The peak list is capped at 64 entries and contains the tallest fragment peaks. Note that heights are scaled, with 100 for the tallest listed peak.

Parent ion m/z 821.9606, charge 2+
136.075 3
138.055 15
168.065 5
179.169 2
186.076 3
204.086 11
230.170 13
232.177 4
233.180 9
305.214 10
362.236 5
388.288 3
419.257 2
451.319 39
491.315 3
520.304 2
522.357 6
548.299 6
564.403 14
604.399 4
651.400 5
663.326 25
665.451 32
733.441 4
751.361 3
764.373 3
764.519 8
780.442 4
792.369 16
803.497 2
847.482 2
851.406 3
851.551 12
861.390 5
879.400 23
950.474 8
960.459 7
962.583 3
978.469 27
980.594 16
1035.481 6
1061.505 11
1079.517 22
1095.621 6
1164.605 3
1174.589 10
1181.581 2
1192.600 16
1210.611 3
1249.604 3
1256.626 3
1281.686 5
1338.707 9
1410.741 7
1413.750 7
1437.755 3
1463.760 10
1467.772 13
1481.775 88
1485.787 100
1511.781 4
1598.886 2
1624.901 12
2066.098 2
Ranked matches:
1. [TMTpro]-GGEDESVTLK[TMTpro]: 0.99
PTMs: a TMTpro tag on the N-terminus and a TMTpro tag on K10 | Elemental formula: C58[13C]14H121N13[15N]4O25 | Monoisotopic mass: 1641.9071 Da | Intensity explained: 47% | Backbone bonds with an ion: 9 of 9 | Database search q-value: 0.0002 | Source protein: Rho GTPase-activating protein 26 (Arhgap26, A0A8I6APL5) | Order not fixed by the main ion series: none
Interpreted peaks:
136.075 3 none
138.055 15 none
168.065 5 none
179.169 2 none
186.076 3 none
204.086 11 none
230.170 13 none
232.177 4 none
233.180 9 none
305.214 10 cleaved tag
362.236 5 b_1
388.288 3 none
419.257 2 b_2
451.319 39 y_1
491.315 3 none
520.304 2 a_3
522.357 6 none
548.299 6 b_3
564.403 14 y_2
604.399 4 none
651.400 5 none
663.326 25 b_4
665.451 32 y_3
733.441 4 none
751.361 3 none
764.373 3 a_5
764.519 8 y_4
780.442 4 none
792.369 16 b_5
803.497 2 none
847.482 2 none
851.406 3 a_6
851.551 12 y_5
861.390 5 b_6-H2O
879.400 23 b_6
950.474 8 a_7
960.459 7 b_7-H2O
962.583 3 y_6-H2O
978.469 27 b_7
980.594 16 y_6
1035.481 6 none
1061.505 11 b_8-H2O
1079.517 22 b_8
1095.621 6 y_7
1164.605 3 a_9
1174.589 10 b_9-H2O
1181.581 2 none
1192.600 16 b_9
1210.611 3 none
1249.604 3 none
1256.626 3 none
1281.686 5 y_9
1338.707 9 none
1410.741 7 none
1413.750 7 none
1437.755 3 none
1463.760 10 none
1467.772 13 none
1481.775 88 none
1485.787 100 none
1511.781 4 none
1598.886 2 none
1624.901 12 none
2066.098 2 none

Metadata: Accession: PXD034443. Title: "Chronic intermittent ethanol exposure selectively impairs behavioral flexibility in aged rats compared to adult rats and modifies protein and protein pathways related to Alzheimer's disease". Biological source: Rattus norvegicus. Recorded for this sample: material: hippocampus; time: aged (70 weeks old at start); tmt mix: ethanol gavage and water gavage rats; fraction: 16. The proteins were cleaved with trypsin. Which instrument? Q Exactive HF.